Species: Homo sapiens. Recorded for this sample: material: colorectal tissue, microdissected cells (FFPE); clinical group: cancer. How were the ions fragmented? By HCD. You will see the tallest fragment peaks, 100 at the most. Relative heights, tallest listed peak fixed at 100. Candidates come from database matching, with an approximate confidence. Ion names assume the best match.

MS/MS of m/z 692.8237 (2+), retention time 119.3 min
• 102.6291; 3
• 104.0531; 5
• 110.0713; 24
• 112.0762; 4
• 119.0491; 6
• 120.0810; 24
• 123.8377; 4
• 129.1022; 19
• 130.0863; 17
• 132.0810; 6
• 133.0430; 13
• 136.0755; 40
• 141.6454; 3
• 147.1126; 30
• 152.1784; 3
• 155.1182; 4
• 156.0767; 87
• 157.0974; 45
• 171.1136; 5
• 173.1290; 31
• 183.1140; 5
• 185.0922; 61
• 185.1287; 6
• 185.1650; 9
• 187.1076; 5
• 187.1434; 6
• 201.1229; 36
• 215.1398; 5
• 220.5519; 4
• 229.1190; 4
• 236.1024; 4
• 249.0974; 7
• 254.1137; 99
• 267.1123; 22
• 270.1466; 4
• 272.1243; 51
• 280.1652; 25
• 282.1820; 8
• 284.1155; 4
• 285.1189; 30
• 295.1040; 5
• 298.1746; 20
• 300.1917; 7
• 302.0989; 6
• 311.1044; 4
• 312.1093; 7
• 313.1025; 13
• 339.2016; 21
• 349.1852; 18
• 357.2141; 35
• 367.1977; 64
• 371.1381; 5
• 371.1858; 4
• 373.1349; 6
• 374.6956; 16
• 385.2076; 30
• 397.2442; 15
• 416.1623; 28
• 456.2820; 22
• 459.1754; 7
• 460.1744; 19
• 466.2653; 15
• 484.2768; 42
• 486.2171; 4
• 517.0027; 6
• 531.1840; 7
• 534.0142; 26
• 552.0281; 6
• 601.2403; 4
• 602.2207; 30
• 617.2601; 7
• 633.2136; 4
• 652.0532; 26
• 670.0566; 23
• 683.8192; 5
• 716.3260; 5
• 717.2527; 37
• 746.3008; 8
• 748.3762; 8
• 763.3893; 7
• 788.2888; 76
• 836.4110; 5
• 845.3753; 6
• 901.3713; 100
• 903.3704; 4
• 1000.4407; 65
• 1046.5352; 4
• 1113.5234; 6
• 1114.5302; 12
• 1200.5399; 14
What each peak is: immonium M (104.0531); immonium H (110.0713); y1 (156.0767); a2 (157.0974); SI-CO internal (173.1290); SI-H2O internal (183.1140); b2 (185.0922); LA internal (185.1287); SI internal (201.1229); b3-H2O (254.1137); y2-H2O (267.1123); b3 (272.1243); PSI-H2O internal (280.1652); SIV-H2O internal (282.1820); y2 (285.1189); PSI internal (298.1746); SIV internal (300.1917); DAD internal (302.0989); a4 (357.2141); b4-H2O (367.1977); ADAD internal (373.1349); b4 (385.2076); PSIV internal (397.2442); y3 (416.1623); a5 (456.2820); b5-H2O (466.2653); b5 (484.2768); y4 (531.1840); y5 (602.2207); prec-H2O(2+) (683.8192); y6 (717.2527); y7 (788.2888); y8 (901.3713); y9 (1000.4407); y10 (1113.5234)
Best hit: SPSIVLADADMEH
Confidence: 99%
Molecular formula: C58H93N15O22S | Intensity explained: 68% | Backbone bonds with an ion: 11 of 12 | Source protein: Aldehyde dehydrogenase X, mitochondrial (ALDH1B1, P30837) | Residues: 290-302 | Species: Homo sapiens